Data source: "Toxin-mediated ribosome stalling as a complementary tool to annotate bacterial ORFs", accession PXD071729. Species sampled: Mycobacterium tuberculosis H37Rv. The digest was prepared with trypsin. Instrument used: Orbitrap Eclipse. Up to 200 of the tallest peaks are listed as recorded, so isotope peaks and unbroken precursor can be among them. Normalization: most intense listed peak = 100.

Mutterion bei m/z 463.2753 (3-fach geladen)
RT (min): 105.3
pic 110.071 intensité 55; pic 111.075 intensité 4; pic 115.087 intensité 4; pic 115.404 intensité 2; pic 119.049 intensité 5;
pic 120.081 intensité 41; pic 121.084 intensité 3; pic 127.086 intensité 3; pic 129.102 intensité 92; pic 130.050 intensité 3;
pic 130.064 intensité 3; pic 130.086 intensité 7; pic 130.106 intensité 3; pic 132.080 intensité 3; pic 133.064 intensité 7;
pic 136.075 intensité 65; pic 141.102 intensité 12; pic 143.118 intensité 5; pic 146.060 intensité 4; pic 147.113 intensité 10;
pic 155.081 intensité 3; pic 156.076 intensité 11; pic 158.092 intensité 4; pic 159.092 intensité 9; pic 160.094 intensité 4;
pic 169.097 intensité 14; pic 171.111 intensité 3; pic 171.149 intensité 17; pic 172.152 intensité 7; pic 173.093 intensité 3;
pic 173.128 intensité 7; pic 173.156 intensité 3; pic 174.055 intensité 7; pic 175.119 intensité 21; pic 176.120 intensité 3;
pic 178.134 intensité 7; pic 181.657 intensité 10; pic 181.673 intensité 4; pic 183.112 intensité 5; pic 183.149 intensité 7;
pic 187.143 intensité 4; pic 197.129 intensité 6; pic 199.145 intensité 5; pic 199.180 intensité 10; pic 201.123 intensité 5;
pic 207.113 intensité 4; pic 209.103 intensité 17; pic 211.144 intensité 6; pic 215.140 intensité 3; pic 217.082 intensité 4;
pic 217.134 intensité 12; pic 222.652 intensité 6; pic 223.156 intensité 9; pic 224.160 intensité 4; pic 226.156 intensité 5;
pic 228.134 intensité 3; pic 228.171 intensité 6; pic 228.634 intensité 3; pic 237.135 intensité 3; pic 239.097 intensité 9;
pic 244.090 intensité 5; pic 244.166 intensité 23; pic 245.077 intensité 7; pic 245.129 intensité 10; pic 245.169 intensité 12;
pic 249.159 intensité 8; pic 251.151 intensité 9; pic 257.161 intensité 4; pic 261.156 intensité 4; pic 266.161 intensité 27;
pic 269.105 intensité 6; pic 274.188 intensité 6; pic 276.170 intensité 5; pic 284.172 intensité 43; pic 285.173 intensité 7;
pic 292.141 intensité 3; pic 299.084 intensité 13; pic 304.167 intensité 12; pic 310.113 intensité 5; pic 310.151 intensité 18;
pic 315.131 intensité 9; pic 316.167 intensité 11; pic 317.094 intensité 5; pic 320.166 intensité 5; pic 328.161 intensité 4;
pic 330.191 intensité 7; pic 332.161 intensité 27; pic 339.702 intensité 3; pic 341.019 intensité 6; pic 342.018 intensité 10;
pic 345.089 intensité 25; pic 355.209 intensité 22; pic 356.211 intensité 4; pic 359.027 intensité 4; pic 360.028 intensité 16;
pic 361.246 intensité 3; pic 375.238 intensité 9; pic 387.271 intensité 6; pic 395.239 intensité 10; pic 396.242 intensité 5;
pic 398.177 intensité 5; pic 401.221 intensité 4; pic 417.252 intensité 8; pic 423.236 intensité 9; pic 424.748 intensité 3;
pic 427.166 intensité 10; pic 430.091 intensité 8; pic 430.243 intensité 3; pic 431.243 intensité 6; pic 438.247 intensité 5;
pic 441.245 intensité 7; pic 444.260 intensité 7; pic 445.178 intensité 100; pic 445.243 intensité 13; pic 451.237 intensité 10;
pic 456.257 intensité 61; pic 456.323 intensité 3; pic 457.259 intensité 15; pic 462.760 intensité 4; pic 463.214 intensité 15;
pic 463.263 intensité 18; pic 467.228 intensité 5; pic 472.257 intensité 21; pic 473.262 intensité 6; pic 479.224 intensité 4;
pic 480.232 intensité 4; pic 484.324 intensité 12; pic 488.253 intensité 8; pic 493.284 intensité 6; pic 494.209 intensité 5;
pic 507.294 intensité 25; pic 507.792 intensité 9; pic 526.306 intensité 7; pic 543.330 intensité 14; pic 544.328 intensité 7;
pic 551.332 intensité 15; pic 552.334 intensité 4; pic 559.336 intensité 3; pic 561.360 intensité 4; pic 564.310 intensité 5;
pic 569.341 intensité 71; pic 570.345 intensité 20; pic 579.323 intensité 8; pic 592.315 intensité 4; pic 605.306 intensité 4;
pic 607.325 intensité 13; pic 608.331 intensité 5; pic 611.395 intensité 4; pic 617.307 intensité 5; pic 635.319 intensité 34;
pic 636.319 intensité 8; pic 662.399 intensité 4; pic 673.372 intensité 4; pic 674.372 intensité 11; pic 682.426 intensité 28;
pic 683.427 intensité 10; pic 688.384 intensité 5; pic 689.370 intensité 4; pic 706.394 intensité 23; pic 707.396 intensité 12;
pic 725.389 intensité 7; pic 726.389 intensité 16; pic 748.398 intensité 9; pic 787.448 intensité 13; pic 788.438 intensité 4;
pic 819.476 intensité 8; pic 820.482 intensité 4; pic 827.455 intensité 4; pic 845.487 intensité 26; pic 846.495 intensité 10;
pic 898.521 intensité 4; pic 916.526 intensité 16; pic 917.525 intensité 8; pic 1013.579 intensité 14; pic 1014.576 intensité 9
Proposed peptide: VKFPAYLLTAHK (firm)
Mods: none
Precursor mass error: +1.2 ppm
Share of listed intensity explained: 48%
Cleavages seen: 10 of 11
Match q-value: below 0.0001
Taxon: Mycobacterium tuberculosis
Neutral mass: 1386.804 Da
Assignments: y1-H2O (129.102) | y5 (569.341) | imm Y (136.075) | y4 (456.257) | imm H (110.071) | y2 (284.172) | imm F (120.081) | y6 (682.426) | y2-H2O (266.161) | internal PAY (332.161) | y7 (845.487) | y9^2 (507.294) | b6 (706.394) | y3 (355.209) | y5+i (570.345) | internal TAH (310.151) | y8 (916.526) | y5-H2O (551.332) | y4+i (457.259) | y9 (1013.579) | b5 (543.330) | internal PAYL (445.243) | b6+i (707.396) | internal FPA (316.167) | y6+i (683.427) | y7+i (846.495) | y1 (147.113) | internal LTAH (423.236) | y9+i (1014.576) | y9^2+i (507.792) | b3 (375.238) | b7 (819.476) | y8+i (917.525) | y2+i (285.173) | internal KFPA (444.260) | y1-NH3 (130.086) | b5-NH3 (526.306) | b5+i (544.328) | b2 (228.171) | b2-NH3 (211.144) | y5-H2O^2 (276.170) | y4-H2O (438.247) | b6-H2O (688.384) | y8-H2O (898.521) | b6-NH3 (689.370) | imm H+i (111.075) | y5-H2O+i (552.334) | b7+i (820.482) | y3+i (356.211) | imm F+i (121.084) | internal TAH-H2O (292.141) | b4-NH3^2 (228.134)